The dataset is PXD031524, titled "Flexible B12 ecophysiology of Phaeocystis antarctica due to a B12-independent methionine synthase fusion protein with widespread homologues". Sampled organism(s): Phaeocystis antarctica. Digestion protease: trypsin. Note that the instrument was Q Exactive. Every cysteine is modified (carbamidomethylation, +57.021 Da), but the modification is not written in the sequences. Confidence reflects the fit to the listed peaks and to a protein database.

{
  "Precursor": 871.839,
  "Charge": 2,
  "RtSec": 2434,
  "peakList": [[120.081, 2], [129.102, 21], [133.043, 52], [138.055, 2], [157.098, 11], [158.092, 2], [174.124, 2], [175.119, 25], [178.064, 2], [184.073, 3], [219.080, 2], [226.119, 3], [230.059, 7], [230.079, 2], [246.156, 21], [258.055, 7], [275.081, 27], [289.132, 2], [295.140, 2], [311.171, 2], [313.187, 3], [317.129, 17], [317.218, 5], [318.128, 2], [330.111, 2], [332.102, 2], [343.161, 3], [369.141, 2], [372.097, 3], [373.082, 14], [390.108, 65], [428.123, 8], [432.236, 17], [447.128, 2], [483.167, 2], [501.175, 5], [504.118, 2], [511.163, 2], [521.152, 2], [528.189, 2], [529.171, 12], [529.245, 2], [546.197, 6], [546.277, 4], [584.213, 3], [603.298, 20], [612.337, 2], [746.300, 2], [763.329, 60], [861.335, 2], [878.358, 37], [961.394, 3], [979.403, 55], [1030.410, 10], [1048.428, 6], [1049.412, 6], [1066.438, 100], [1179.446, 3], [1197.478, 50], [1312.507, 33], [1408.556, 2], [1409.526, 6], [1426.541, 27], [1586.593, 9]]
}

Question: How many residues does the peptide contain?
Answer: Length: 15 residues.

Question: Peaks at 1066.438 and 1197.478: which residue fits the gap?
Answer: Taking the difference yields 131.040, in agreement with methionine (M), residue mass 131.040.

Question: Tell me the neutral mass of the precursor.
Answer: From (m/z − 1.00728) × 2 we get 1741.663 Da.

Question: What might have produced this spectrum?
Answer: GVCNDMSTDCGNWAR, firm, 99%

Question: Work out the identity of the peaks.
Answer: y1 175.119 | y2 246.156 | y3 432.236 | y4 546.277 | y5 603.298 | y6 763.329 | y7 878.358 | y8 979.403 | y9 1066.438 | y10 1197.478 | y11 1312.507 | y12 1426.541 | y13 1586.593 | b2 157.098 | b3 317.129 | b5 546.197 | y1-NH3 158.092 | y4-NH3 529.245 | y6-NH3 746.300 | y7-NH3 861.335 | y8-H2O 961.394 | y9-H2O 1048.428 | y9-NH3 1049.412 | y12-NH3 1409.526 | b5-H2O 528.189 | b5-NH3 529.171 | a2 129.102 | a3 289.132 | int MS 219.080 | int ND 230.079 | int CN 275.081 | int CGN 332.102 | int CND 390.108 | int DCGN 447.128 | int CNDM 521.152 | Imm-C(cam) 133.043

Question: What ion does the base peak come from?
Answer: The signal at m/z 1066.438 is annotated y9: the last 9 residues (STDCGNWAR), charge 1+.

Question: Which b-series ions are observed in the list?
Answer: b2, b3 and b5.